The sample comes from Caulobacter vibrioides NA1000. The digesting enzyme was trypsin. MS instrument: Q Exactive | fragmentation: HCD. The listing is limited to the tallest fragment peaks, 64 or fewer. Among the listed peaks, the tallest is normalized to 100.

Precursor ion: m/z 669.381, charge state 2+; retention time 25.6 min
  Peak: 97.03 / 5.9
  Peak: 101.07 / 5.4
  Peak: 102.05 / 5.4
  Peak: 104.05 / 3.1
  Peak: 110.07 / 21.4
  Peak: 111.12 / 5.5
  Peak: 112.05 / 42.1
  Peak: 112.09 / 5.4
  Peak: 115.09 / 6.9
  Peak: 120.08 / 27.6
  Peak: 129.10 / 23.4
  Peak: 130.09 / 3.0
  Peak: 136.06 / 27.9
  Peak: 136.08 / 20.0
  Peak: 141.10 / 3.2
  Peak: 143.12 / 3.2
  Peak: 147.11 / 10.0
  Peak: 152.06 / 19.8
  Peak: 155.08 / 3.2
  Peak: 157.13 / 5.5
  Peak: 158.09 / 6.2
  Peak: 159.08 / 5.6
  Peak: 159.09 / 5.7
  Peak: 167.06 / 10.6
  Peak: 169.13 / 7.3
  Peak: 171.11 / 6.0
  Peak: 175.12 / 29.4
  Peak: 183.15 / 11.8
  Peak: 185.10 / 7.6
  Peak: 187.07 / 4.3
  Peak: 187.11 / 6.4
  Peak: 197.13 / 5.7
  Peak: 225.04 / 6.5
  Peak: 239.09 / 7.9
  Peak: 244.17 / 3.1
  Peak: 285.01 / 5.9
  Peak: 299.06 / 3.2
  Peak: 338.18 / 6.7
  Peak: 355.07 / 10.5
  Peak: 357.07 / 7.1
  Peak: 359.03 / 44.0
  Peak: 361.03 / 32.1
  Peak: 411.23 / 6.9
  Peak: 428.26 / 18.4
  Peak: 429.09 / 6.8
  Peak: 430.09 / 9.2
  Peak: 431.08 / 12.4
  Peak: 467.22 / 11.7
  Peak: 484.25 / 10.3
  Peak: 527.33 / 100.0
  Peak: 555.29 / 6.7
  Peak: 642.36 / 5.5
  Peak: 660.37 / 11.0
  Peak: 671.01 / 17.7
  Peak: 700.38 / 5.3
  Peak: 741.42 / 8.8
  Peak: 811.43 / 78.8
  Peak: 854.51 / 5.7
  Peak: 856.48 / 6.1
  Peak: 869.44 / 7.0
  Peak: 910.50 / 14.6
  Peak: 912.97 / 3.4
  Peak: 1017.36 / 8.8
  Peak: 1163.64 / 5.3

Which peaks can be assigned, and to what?
y1 +R at 175.12 | y4 +PVG at 428.26 | y5 +V at 527.33 | y6 +D at 642.36 | y7 +V at 741.42 | y8 +I at 854.51 | b1 +(fo)-R at 185.10 | b4 +LGE at 484.25 | b7 +IVD at 811.43 | b8 +V at 910.50 | b11 +PVG at 1163.64 | y1-NH3 at 158.09 | y4-NH3 at 411.23 | b3-NH3 at 338.18 | b4-NH3 at 467.22 | parent-H2O^2 at 660.37 | immonium E at 102.05 | immonium R-NH3 at 112.09

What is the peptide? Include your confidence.
(fo)-RLGEIVDVPVGR, high, 85%